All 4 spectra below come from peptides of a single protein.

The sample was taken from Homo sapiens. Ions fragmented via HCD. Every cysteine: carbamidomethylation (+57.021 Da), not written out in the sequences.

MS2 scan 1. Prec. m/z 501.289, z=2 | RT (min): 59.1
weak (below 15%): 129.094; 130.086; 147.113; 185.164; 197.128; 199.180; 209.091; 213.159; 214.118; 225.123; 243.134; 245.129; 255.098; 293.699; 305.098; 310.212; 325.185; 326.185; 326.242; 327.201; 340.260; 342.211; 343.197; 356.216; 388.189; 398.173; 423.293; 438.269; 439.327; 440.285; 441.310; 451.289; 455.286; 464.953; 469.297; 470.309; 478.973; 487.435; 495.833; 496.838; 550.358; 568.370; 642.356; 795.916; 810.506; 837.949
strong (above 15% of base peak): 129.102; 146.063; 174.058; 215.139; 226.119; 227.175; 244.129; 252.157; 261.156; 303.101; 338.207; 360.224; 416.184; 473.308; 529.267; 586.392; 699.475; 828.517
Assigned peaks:
147.11 y1 +K
261.16 y2 +N
360.22 y3 +V
473.31 y4 +L
586.39 y5 +L
293.70 y5^2
699.48 y6 +L
828.52 y7 +E
174.06 b1 +(ac)-M
303.10 b2 +E
416.18 b3 +L
529.27 b4 +L
642.36 b5 +L
129.10 y1-18
130.09 y1-17
244.13 y2-17
342.21 y3-18
343.20 y3-17
810.51 y7-18
398.17 b3-18
146.06 a1
388.19 a3
185.16 int. LV-28
199.18 int. LL-28
213.16 int. LV
214.12 int. VN
215.14 int. EL-28
225.12 int. EL-18
227.18 int. LL
243.13 int. EL
326.24 int. LLV
327.20 int. LVN
338.21 int. ELL-18
340.26 int. LLL
356.22 int. ELL
439.33 int. LLLV
440.29 int. LLVN
Best match: (ac)-MELLLVNK
Posterior probability: 99%
Other possibilities: none

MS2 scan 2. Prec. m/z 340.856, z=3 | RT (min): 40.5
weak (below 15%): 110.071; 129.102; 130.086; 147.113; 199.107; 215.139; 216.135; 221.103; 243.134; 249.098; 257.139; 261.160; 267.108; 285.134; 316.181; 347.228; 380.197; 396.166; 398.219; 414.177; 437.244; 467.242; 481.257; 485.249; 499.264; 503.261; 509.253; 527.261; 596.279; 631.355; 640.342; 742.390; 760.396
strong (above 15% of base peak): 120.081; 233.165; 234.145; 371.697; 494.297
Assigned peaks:
147.11 y1 +K
234.15 y2 +S
347.23 y3 +L
494.30 y4 +F
631.36 y5 +H
316.18 y5^2
760.40 y6 +E
437.24 y7^2 +I
261.16 b2 +FI
527.26 b4 +EH
129.10 y1-18
130.09 y1-17
216.14 y2-18
742.39 y6-18
371.70 y6-18^2
509.25 b4-18
233.17 a2
499.26 a4
215.14 int. IE-28
243.13 int. IE
249.10 int. EH-18
257.14 int. HF-28
267.11 int. EH
285.13 int. HF
396.17 int. EHF-18
398.22 int. HFL
414.18 int. EHF
485.25 int. HFLS
110.07 immonium H
120.08 immonium F
Best match: FIEHFLSK
Posterior probability: 99%
Other possibilities: none

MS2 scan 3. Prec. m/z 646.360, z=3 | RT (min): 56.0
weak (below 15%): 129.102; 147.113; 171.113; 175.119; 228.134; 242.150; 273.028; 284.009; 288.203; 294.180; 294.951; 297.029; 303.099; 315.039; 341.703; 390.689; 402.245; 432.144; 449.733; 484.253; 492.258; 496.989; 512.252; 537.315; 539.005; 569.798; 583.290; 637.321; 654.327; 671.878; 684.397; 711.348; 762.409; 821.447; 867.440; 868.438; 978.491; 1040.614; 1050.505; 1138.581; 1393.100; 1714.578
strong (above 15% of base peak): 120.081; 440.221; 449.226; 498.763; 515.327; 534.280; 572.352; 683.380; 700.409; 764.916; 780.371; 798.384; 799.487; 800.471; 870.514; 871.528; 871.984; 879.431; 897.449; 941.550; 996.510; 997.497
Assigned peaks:
175.12 y1 +R
288.20 y2 +L
402.25 y3 +N
515.33 y4 +L
572.35 y5 +G
700.41 y6 +Q
870.51 y8 +AV
941.55 y9 +A
1040.61 y10 +V
871.98 y18^2
512.25 b5
583.29 b6 +A
654.33 b7 +A
711.35 b8 +G
798.38 b9 +S
897.45 b10 +V
996.51 b11 +V
1138.58 b13 +AA
683.38 y6-17
780.37 b9-18
879.43 b10-18
171.11 int. VA
228.13 int. VQ
242.15 int. VAA
Best match: PPSMVAAGSVVAAVQGLNLR
Posterior probability: 99%
Other possibilities: none

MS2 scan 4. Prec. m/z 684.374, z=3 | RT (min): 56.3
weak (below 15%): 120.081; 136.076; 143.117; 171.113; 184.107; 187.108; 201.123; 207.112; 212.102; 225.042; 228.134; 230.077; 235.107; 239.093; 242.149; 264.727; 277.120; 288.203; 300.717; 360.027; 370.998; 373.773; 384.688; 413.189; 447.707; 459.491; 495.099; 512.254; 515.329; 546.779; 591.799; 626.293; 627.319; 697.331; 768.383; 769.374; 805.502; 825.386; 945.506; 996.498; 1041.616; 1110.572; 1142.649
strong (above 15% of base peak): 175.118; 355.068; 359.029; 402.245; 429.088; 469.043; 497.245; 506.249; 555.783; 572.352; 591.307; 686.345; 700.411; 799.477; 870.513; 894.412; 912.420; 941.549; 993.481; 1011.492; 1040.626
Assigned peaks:
175.12 y1 +R
288.20 y2 +L
402.25 y3 +N
515.33 y4 +L
572.35 y5 +G
700.41 y6 +Q
799.48 y7 +V
870.51 y8 +A
941.55 y9 +A
1040.63 y10 +V
212.10 b2 +NP
626.29 b6
697.33 b7 +A
825.39 b9 +AG
912.42 b10 +S
1011.49 b11 +V
1110.57 b12 +V
894.41 b10-18
993.48 b11-18
184.11 a2
143.12 int. VA-28
171.11 int. VA
187.11 int. SV
228.13 int. VQ
242.15 int. VAA
512.25 int. PPSMV
Best match: NPPSMVAAGSVVAAVQGLNLR
Posterior probability: 98%
Other possibilities: none

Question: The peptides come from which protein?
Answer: G1/S-specific cyclin-D1 (CCND1, P24385).

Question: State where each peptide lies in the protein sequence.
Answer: MELLLVNK (140-147), FIEHFLSK (160-167), NPPSMVAAGSVVAAVQGLNLR (198-218), PPSMVAAGSVVAAVQGLNLR (199-218).

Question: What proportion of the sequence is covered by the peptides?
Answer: The peptides cover 37 of the 295 residues, i.e. 13%.